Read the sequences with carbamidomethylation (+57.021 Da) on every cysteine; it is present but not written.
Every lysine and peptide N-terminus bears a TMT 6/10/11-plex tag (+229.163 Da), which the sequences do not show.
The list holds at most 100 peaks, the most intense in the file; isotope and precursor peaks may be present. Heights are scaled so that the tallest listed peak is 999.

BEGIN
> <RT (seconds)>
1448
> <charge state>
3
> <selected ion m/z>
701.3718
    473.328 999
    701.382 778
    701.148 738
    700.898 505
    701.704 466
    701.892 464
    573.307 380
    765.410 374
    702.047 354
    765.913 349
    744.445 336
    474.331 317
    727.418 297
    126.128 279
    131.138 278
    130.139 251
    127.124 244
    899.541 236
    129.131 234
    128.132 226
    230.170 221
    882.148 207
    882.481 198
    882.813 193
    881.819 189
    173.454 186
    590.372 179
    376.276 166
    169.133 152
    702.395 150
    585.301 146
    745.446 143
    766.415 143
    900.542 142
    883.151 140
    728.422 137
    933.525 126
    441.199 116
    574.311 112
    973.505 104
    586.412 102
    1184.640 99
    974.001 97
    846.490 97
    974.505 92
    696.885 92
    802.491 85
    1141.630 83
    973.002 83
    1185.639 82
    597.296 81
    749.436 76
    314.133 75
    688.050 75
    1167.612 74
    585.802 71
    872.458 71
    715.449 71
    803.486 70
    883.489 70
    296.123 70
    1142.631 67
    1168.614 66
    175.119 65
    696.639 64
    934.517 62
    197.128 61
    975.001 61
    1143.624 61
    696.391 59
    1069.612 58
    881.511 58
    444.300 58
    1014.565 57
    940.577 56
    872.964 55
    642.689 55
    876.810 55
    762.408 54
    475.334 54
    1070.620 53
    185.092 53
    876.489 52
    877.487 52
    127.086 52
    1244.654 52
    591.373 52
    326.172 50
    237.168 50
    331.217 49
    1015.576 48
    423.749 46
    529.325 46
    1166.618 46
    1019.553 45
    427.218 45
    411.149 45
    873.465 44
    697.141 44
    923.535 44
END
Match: EVDPLRDDSPPEFK
Confidence: 0.90
Could also be: n/a
Mods: only the fixed ones; Calculated mass: 2101.1097 Da; Precursor error: -7.7 ppm; Matched intensity: 28%; Bond coverage: 6 of 13; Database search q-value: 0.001; Neutral mass: 2101.094 Da; Order taken from the database: V2-D3, P4-D8, P11-F13
Annotated peaks:
573.307 → b3
765.410 → y11 2+
765.913 → y11 2+ isotope
126.128 → reporter
131.138 → reporter
130.139 → reporter
127.124 → reporter
129.131 → reporter
128.132 → reporter
230.170 → cleaved tag
376.276 → y1
585.301 → b8 2+
766.415 → y11 2+ 2nd isotope
933.525 → y6
574.311 → b3 isotope
846.490 → y5
597.296 → internal PLRDD
749.436 → y4
585.802 → b8 2+ isotope
872.458 → y13 2+
872.964 → y13 2+ isotope
326.172 → internal DPL
331.217 → a1
423.749 → y5 2+
873.465 → y13 2+ 2nd isotope

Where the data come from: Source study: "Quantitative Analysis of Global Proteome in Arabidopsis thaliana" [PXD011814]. The origin of the sample is Arabidopsis thaliana. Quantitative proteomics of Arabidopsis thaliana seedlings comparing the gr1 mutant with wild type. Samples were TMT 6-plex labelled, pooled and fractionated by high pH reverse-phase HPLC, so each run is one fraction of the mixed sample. Sample details: material: seedling. Cleaved with trypsin. Run on Q Exactive, fragmented with HCD.